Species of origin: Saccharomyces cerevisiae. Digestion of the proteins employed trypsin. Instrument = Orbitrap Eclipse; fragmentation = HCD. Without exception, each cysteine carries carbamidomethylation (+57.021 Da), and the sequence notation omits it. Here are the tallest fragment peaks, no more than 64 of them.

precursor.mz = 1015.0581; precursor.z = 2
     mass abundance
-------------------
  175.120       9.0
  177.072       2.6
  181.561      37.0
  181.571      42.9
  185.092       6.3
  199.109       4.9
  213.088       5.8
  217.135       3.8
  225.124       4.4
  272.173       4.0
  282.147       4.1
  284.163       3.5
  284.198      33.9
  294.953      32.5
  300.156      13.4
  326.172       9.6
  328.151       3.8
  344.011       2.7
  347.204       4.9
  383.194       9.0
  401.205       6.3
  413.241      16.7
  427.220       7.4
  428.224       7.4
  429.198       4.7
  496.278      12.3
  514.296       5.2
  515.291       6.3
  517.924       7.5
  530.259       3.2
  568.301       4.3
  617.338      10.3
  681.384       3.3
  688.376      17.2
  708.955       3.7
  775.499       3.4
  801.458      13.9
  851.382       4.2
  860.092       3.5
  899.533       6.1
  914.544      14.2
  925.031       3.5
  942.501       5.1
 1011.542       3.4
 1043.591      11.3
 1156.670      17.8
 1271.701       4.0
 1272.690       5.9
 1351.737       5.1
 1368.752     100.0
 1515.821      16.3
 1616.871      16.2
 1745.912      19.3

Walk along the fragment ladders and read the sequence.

Precursor m/z = 1015.0581, charge = 2+, neutral mass = 2028.102 Da.

y series (read from the C-terminus; start 19.018, water plus a proton):
y1 175.120: +156.102 = R
y3 347.204: +172.084 = a gap that could be A + T
y ion 617.338: +270.134 = a gap that could be N + R
y ion 688.376: +71.038 = A
y ion 801.458: +113.082 = L/I
y ion 914.544: +113.086 = L/I
y ion 1043.591: +129.047 = E
y ion 1156.670: +113.079 = L/I
y ion 1271.701: +115.031 = D
y ion 1368.752: +97.051 = P
y ion 1515.821: +147.069 = F
y ion 1616.871: +101.050 = T
y ion 1745.912: +129.041 = E
The last y ion falls 283.20 short of MH+, which corresponds to a gap, not read here

The b ions, taken from the N-terminus, build up from a proton (1.007):
b ion 284.198: +283.191 = a gap, not read here
b ion 413.241: +129.043 = E

The steps fix (283.191 Da)ETFPDLELLA(270.134 Da)(172.084 Da)R, where a mass stands for residues that they leave open. Mass does not tell L from I, so L stands for either.

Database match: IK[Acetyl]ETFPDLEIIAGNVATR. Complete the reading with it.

IK[Acetyl] weighs 283.190, for the gap of 283.191.
GNV weighs 270.133, for the gap of 270.134.
AT weighs 172.085, for the gap of 172.084.
Total: 2028.089 Da calculated, 2028.102 Da from the precursor.

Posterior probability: 0.99
Interpreted peaks: [(175.120, "y1"), (347.204, "y3"), (617.338, "y6"), (688.376, "y7"), (801.458, "y8"), (914.544, "y9"), (1043.591, "y10"), (1156.670, "y11"), (1271.701, "y12"), (1368.752, "y13"), (1515.821, "y14"), (1616.871, "y15"), (1745.912, "y16"), (284.198, "b2"), (413.241, "b3"), (1351.737, "y13-17"), (496.278, "b4-18"), (185.092, "internal-PD-28"), (213.088, "internal-PD"), (282.147, "internal-K[Acetyl]E-18"), (300.156, "internal-K[Acetyl]E"), (326.172, "internal-PDL"), (383.194, "internal-K[Acetyl]ET-18"), (401.205, "internal-K[Acetyl]ET"), (568.301, "internal-PDLEI"), (681.384, "internal-PDLEII")]